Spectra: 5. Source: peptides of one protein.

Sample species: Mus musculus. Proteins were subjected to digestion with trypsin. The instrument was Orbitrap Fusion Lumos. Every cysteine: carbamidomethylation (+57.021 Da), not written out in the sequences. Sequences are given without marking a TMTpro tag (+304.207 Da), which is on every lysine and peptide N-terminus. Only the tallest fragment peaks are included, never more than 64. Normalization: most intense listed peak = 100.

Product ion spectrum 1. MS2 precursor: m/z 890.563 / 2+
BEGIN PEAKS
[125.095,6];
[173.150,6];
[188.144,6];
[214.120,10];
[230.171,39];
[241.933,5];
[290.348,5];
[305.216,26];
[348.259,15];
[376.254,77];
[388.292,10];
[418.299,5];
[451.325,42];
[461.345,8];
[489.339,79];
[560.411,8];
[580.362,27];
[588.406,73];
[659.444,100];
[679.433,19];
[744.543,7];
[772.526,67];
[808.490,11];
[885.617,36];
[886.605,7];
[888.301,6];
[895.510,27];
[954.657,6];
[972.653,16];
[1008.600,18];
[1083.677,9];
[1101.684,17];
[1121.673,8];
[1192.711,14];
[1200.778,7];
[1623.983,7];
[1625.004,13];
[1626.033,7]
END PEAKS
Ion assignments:
  659.444 b4
  489.339 b2
  376.254 b1
  588.406 b3
  772.526 b5
  451.325 y1
  885.617 b6
  895.510 y5
  580.362 y2
  305.216 cleaved tag
  679.433 y3
  1008.600 y6
  1101.684 b8
  972.653 b7
  348.259 a1
  1192.711 y8
  1083.677 b8-18
  461.345 a2
  560.411 a3
  1121.673 y7
Putative peptide: ALVALLSEVEK
Conf.: 0.99

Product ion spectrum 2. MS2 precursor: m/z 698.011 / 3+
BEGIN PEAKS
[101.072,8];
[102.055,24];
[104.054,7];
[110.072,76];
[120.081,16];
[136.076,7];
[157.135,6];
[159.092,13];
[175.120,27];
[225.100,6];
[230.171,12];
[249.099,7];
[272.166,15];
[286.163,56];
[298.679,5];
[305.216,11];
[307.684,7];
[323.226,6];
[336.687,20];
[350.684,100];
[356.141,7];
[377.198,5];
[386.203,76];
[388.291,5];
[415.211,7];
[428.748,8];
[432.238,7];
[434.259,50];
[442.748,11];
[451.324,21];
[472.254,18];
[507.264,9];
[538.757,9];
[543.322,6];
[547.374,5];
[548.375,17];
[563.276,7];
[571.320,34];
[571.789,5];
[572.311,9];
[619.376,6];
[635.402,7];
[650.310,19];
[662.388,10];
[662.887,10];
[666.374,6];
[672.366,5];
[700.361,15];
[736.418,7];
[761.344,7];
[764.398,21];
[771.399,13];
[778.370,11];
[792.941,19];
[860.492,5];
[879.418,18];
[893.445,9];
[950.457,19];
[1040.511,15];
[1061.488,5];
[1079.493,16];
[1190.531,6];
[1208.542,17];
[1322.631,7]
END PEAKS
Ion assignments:
  350.684 b3^2+
  110.072 immonium H
  386.203 b4^2+
  286.163 b2^2+
  434.259 b1
  571.320 b2
  175.120 y1
  102.055 immonium E
  950.457 y8
  650.310 y5
  879.418 y7
  1208.542 y10
  1079.493 y9
  700.361 b3
  159.092 immonium W
  771.399 b4
  778.370 y6
  305.216 cleaved tag
  442.748 b5^2+
  507.264 b6^2+
  101.072 immonium Q
  563.276 y4
  415.211 y3-17
  104.054 immonium M
  432.238 y3
  543.322 a2
  1190.531 y10-18
  377.198 b4-18^2+
  571.789 b7^2+
  672.366 a3
  1061.488 y9-18
Putative peptide: EHEALEEATQSMWAR
Conf.: 0.99

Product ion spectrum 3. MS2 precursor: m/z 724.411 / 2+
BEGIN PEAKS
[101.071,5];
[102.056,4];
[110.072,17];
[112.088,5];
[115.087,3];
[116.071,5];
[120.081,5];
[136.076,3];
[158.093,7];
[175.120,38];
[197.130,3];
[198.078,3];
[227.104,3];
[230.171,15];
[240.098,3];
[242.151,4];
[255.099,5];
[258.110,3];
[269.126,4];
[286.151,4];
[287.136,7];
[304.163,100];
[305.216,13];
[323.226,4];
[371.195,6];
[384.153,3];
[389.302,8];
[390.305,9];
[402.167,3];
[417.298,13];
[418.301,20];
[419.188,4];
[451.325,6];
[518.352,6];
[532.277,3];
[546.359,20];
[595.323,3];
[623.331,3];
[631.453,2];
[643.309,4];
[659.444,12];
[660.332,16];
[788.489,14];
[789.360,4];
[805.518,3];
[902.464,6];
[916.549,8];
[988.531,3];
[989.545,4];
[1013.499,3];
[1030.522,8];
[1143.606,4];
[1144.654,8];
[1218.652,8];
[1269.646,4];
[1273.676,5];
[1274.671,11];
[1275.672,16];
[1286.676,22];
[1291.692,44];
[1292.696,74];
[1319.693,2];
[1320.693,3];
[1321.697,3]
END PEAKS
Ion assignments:
  304.163 y2
  175.120 y1
  418.301 b1
  546.359 b2
  660.332 y5
  788.489 b4
  305.216 cleaved tag
  659.444 b3
  390.305 a1
  916.549 b5
  1144.654 b7
  1030.522 y8
  158.093 y1-17
  287.136 y2-17
  902.464 y7
  371.195 internal QLE
  101.071 immonium Q
  112.088 immonium R-17
  102.056 immonium E
  419.188 y3
  286.151 y2-18
  643.309 y5-17
  242.151 internal QL
  402.167 y3-17
  1013.499 y8-17
  240.098 internal EQ-18
  532.277 y4
  258.110 internal EQ
  631.453 a3
Putative peptide: LQLEQLDER
Conf.: 0.99

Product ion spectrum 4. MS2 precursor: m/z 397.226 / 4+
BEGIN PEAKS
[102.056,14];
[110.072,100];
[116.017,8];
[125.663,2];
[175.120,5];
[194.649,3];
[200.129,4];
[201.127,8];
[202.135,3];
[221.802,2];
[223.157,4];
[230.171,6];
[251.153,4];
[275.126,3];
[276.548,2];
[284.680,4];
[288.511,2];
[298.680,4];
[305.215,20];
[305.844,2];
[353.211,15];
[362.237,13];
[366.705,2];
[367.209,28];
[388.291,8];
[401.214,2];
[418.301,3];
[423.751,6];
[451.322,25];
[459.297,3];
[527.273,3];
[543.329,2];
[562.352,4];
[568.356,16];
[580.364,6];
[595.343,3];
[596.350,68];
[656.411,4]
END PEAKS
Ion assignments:
  110.072 immonium H
  596.350 b3
  367.209 b4^2+
  451.322 y1
  305.215 cleaved tag
  568.356 a3
  102.056 immonium E
  362.237 b1
  423.751 b5^2+
  580.364 y2
  251.153 internal HL
  223.157 internal HL-28
  562.352 y2-18
  298.680 b3^2+
  275.126 internal HH
Putative peptide: GPHHLCEK
Conf.: 0.99

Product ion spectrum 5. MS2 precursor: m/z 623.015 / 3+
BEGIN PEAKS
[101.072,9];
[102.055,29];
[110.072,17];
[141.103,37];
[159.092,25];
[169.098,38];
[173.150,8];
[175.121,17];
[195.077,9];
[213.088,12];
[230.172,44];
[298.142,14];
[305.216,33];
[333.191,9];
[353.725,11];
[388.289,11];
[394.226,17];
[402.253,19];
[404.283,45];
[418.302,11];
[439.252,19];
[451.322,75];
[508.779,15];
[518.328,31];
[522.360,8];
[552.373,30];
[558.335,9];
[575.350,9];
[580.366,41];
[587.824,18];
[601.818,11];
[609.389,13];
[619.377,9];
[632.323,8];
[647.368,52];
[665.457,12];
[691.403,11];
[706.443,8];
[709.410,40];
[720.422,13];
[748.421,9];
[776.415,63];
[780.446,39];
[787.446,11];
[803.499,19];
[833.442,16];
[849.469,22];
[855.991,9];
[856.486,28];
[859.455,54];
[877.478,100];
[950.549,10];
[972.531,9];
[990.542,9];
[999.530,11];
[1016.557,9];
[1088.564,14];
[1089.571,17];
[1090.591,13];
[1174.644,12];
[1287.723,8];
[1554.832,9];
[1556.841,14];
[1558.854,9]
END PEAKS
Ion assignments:
  451.322 y1
  776.415 b4
  859.455 b5-18
  647.368 b3
  404.283 b1
  580.366 y2
  709.410 y3
  780.446 y4
  169.098 internal PA
  141.103 internal PA-28
  305.216 cleaved tag
  518.328 b2
  102.055 immonium E
  439.252 y5^2+
  298.142 internal PAE
  691.403 y3-18
  619.377 a3
  972.531 b6-18
  990.542 b6
  748.421 a4
Putative peptide: VNEETLPAEEK
Conf.: 0.99

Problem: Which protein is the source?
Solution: Nesprin-1 (Syne1, Q6ZWR6).